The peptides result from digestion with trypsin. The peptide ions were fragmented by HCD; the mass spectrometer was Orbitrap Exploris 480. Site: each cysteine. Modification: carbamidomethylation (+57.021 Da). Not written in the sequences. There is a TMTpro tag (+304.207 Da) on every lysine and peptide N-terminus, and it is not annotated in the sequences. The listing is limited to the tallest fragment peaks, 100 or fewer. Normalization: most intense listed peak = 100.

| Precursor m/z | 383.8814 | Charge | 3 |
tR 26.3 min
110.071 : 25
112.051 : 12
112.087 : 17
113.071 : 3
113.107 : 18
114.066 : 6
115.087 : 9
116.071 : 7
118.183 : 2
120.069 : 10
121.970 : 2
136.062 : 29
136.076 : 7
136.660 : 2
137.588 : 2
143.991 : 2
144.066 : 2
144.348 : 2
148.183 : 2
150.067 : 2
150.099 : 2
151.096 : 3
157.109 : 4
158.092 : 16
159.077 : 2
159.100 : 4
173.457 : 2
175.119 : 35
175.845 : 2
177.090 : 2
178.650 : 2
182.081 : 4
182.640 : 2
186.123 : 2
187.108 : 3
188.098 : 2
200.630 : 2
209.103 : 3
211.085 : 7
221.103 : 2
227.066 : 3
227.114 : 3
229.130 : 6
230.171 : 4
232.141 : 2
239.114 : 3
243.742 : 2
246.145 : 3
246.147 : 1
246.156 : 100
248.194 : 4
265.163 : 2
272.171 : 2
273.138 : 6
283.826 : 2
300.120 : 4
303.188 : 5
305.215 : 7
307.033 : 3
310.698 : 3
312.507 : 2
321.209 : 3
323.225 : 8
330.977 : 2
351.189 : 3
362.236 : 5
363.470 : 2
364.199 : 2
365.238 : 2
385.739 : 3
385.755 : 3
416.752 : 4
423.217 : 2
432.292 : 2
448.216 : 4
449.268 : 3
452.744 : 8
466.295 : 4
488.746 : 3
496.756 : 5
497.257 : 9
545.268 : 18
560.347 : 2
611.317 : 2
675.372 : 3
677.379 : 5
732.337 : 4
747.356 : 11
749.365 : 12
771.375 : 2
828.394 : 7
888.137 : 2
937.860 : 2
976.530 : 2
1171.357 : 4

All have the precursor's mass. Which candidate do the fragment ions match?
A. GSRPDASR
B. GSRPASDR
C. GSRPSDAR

Option C.

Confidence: secure, 99%
Matched peaks: y(1)+ 175.119, y(2)+ 246.156, y(4)+ 448.216, y(5)+ 545.268, y(5)++ 273.138, y(6)++ 351.189, b(1)+ 362.236, b(2)+ 449.268, b(3)++ 303.188, b(6)++ 452.744, y(1)-H2O+ 157.109, y(1)-NH3+ 158.092, y(2)-NH3+ 229.130, y(7)-NH3+ 771.375, internal-PSD 300.120, imm. R-NH3 112.087, tag ion 305.215